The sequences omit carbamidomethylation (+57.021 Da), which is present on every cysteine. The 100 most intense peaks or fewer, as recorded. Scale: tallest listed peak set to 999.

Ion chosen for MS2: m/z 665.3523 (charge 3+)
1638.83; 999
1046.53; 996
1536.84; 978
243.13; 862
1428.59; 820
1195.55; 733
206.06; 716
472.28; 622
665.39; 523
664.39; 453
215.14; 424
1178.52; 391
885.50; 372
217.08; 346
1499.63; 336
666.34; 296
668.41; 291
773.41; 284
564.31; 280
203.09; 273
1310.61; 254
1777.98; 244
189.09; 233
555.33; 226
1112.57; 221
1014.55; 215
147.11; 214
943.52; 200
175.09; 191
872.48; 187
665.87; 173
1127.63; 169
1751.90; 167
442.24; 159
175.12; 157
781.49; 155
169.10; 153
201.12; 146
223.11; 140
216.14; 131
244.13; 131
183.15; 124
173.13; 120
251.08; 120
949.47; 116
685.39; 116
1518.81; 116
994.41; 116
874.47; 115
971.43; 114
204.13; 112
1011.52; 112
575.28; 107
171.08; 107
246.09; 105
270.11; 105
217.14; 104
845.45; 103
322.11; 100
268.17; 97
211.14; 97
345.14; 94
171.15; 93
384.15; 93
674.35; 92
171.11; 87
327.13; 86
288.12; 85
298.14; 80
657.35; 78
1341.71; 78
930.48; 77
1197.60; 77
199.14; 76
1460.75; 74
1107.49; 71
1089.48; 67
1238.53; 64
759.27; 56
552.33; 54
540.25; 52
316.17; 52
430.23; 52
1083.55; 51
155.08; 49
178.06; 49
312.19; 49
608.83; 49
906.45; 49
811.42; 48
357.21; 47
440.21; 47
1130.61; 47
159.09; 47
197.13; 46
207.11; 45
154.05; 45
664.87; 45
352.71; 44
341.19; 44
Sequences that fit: {"IELPAEGSDSDVIIITGHK": "high, 99%"}
Modifications: none; Precursor error: -0.9 ppm; Backbone bonds with an ion: 9 of 18; Source protein: K Homology domain-containing protein (NEMVEDRAFT_v1g211503, A7SFJ6); Location: 514-532; Species: Nematostella vectensis; Measured neutral mass: 1993.035 Da; Residues whose order the peaks leave open: I1-E2, P4-E6, G7-V12, G17-H18
Peaks accounted for:
147.11  y1
215.14  a2
243.13  b2
298.14  int. PAE
341.19  y3
345.14  int. AEGS
442.24  y4
555.33  y5
668.41  y6
781.49  y7
1195.55  b12-H2O
1341.71  y13
1638.83  y16
1751.90  y17

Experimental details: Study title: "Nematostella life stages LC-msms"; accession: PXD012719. This one is from Nematostella vectensis. The protease here was trypsin. Instrument for these spectra: Q Exactive. Processing: isotope clusters collapsed and converted to charge 1; other peaks left as measured.